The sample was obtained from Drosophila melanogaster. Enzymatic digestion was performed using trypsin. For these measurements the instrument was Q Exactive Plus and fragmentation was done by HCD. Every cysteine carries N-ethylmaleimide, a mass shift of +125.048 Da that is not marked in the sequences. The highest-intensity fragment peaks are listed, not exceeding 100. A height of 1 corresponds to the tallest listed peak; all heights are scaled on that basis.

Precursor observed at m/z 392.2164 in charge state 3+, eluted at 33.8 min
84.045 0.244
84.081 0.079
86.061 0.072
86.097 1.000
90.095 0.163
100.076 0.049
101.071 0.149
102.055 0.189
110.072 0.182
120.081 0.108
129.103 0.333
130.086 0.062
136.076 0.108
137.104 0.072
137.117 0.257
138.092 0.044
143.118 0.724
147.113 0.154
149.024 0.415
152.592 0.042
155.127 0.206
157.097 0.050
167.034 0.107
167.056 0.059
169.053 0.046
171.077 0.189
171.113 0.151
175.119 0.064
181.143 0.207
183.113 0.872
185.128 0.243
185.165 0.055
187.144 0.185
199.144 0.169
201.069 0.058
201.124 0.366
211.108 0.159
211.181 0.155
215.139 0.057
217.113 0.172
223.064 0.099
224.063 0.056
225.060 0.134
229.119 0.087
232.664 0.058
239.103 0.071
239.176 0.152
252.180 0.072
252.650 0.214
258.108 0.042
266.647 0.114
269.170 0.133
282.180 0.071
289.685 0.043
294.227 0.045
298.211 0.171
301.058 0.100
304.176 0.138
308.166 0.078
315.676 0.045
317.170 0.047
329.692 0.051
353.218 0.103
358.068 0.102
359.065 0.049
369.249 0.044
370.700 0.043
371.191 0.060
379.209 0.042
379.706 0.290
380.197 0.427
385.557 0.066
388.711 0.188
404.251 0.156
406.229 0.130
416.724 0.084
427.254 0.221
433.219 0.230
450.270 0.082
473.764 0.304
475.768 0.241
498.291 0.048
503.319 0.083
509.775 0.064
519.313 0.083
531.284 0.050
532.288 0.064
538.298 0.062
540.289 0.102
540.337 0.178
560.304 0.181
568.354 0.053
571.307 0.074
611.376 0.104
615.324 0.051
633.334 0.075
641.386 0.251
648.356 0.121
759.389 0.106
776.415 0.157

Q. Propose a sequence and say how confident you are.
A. {"EVGIQEIHNK[+8.0142]": "99%"}

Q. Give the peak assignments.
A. y1 (155.127) | y2 (269.170) | y3 (406.229) | y4 (519.313) | y5 (648.356) | y6 (776.415) | y6++ (388.711) | y8++ (473.764) | b2 (229.119) | y1-H2O (137.117) | y5-H2O++ (315.676) | y6-NH3 (759.389) | y6-H2O++ (379.706) | y6-NH3++ (380.197) | b2-H2O (211.108) | a1 (102.055) | a2 (201.124) | int IQE (371.191) | immonium E-H2O (84.045) | immonium L/I (86.097) | immonium Q (101.071) | immonium H (110.072)